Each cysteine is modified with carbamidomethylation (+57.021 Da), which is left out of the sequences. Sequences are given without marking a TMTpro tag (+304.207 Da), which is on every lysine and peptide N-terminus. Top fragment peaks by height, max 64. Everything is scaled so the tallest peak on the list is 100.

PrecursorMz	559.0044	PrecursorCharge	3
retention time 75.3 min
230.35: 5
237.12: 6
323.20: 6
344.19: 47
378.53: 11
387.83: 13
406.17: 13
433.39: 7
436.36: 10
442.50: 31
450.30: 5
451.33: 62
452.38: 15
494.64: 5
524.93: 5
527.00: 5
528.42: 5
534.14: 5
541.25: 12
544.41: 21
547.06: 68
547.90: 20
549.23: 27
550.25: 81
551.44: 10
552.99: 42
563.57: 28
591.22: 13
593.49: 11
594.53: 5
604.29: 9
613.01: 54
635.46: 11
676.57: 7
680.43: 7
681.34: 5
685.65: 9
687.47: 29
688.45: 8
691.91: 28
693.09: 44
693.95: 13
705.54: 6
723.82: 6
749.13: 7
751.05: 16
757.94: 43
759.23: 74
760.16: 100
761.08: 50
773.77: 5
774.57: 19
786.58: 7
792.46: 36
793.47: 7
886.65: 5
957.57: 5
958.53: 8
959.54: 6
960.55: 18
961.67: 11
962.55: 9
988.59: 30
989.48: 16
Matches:
- TPTSTPVHVK: 99%
Monoisotopic mass: 1673.9962 Da; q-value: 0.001; Measured neutral mass: 1673.991 Da; Residues whose order the peaks leave open: P2-T3, S4-T5
Interpreted peaks:
y3²⁺ 344.19
b5-H2O²⁺ 387.83
b1 406.17
b6-H2O²⁺ 436.36
y5²⁺ 442.50
y1 451.33
y1 M+1 452.38
y2 550.25
y2 M+1 551.44
prec-H2O³⁺ 552.99
b8²⁺ 563.57
b3 604.29
b9²⁺ 613.01
y9²⁺ 635.46
y3 687.47
y3 M+1 688.45
y4 786.58
b5 792.46
b5 M+1 793.47
b7 988.59
b7 M+1 989.48

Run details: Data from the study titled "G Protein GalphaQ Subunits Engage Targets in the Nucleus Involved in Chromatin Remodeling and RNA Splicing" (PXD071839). Sample source (organism): Homo sapiens. Sample details: strain: HEK293A; material: cells; extract: streptavidin pulldown of biotinylated proteins; multiplexed conditions: Galphaq(Q209L)-TurboID, Galphaq(wild type)-TurboID, TurboID-CaaX control. The enzyme used for digestion was trypsin. Run on Orbitrap Fusion, fragmented with CID. MS2 resolution: low (0.5 m/z tolerance).